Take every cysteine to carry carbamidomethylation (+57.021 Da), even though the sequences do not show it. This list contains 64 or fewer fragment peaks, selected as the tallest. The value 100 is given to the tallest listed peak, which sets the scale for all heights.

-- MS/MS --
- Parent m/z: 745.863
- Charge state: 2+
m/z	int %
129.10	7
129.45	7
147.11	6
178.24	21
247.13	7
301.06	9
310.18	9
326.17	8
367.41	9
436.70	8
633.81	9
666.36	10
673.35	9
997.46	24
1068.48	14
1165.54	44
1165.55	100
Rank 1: [Gln->pyro-Glu]-QITPASEDRESFK, probability 99%
Mods: cyclisation to pyroglutamate on the N-terminus
Molecular formula: C64H99N17O24
Calculated monoisotopic mass: 1489.7049 Da
Backbone bonds with an ion: 6 of 12
Residues whose order the peaks leave open: Q1-I2, S6-D8, R9-F12
Identified fragments:
129.10 y1-H2O
147.11 y1
326.17 b3
633.81 y11++
666.36 y5
997.46 y8
1068.48 y9
1165.55 y10

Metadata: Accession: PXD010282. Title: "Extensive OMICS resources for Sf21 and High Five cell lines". Species in the dataset: Spodoptera frugiperda and Trichoplusia ni. Digestion was done with trypsin. The peak lists were processed by MaxQuant, which moves fragments of known charge to their 1+ m/z.